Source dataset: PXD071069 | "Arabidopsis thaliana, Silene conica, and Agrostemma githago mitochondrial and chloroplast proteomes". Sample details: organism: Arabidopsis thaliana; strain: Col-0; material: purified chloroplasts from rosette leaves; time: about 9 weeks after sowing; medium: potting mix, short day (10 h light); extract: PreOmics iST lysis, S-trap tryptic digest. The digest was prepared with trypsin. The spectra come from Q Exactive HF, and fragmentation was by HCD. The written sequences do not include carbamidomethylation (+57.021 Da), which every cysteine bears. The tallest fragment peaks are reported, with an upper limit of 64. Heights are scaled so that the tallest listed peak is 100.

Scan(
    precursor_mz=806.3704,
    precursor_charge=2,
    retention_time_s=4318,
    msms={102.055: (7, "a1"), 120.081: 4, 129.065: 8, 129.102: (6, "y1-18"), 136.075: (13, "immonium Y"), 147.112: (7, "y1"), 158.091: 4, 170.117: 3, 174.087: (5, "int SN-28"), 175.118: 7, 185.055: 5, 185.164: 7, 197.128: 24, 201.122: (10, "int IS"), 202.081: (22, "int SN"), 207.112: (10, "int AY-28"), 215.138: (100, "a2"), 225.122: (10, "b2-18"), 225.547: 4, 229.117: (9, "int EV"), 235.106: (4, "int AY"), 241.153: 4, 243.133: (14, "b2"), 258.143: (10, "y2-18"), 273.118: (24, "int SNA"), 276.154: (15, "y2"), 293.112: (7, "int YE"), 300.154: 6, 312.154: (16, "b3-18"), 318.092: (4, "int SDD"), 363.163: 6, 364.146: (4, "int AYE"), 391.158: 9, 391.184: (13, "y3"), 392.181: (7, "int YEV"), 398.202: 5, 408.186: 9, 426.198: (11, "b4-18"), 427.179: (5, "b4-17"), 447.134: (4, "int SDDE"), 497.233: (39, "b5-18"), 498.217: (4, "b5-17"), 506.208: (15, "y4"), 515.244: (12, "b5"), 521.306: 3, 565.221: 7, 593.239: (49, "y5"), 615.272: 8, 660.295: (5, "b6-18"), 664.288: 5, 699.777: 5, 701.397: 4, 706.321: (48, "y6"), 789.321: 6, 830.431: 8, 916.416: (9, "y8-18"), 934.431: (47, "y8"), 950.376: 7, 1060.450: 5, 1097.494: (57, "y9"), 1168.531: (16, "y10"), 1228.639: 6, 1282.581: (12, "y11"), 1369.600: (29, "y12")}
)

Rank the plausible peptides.
EISNAYEVLSDDEK - 0.99

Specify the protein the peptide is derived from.
Chaperone protein dnaJ A6, chloroplastic (DJA6, Q9SJZ7, Arabidopsis thaliana), residues 129 to 142; it is shared, with other genes numbering 1.